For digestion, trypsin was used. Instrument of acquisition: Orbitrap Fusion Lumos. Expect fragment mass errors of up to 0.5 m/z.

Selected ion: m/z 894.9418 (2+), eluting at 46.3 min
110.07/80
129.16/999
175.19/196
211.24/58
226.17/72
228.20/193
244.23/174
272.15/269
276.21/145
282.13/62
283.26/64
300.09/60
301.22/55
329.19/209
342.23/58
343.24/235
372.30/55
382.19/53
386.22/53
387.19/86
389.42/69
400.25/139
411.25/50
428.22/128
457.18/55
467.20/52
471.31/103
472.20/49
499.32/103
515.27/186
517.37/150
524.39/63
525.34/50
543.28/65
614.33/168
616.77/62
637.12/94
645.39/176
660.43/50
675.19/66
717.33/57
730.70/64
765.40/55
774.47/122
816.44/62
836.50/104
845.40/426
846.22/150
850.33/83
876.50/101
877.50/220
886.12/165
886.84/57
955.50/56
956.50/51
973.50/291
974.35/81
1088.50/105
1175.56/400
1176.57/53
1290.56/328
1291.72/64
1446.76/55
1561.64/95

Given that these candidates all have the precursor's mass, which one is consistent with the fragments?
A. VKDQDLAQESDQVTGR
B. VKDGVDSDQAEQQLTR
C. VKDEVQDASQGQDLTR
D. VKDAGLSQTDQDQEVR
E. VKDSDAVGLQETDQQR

B
Tally of matched b and y ions: 8 for A, 20 for B, 9 for C, 9 for D and 8 for E.

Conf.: 99%
Identified fragments:
- 175.19: y1
- 211.24: b2-NH3
- 228.20: b2
- 276.21: y2
- 343.24: b3
- 382.19: b4-H2O
- 389.42: y3
- 400.25: b4
- 471.31: a5
- 499.32: b5
- 517.37: y4
- 614.33: b6
- 637.12: y11-H2O++ or b12++
- 645.39: y5
- 774.47: y6
- 816.44: b8
- 836.50: y15-H2O++
- 845.40: y7
- 846.22: y7 isotope
- 886.12: prec-H2O++
- 955.50: y8-H2O
- 973.50: y8
- 974.35: y8 isotope
- 1088.50: y9
- 1175.56: y10
- 1176.57: y10 isotope
- 1290.56: y11
- 1291.72: y11 isotope
- 1446.76: y13
- 1561.64: y14